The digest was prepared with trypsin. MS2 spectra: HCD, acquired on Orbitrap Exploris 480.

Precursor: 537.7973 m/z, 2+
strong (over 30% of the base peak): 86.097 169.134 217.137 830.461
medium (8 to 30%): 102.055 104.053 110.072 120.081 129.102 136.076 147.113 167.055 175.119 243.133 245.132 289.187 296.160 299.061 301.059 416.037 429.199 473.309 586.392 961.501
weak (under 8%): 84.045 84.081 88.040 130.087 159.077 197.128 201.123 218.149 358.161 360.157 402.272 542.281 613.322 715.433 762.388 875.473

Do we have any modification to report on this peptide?
No, nothing to report.

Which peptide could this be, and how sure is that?
LMDELALAAK
Certainty: near certain, 99%
Alternative assignments: none close

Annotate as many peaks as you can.
immonium L/I = 86.097; a2 = 217.137; y8 = 830.461; y9 = 961.501; y1-H2O = 129.102; y1 = 147.113; internal EL = 243.133; y3 = 289.187; immonium E = 102.055; y5 = 473.309; immonium M = 104.053; internal DELA = 429.199; y6 = 586.392; b2 = 245.132; immonium K-NH3 = 84.081; y4 = 402.272; y7 = 715.433; internal DEL = 358.161; y2-NH3 = 201.123; immonium D = 88.040; y1-NH3 = 130.087; b3 = 360.157; immonium E-H2O = 84.045; y2 = 218.149

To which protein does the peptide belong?
AMP-dependent synthetase and ligase (Pden_5094, A1BCB0), residues 151 to 160.

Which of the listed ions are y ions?
y1, y2, y3, y4, y5, y6, y7, y8 and y9.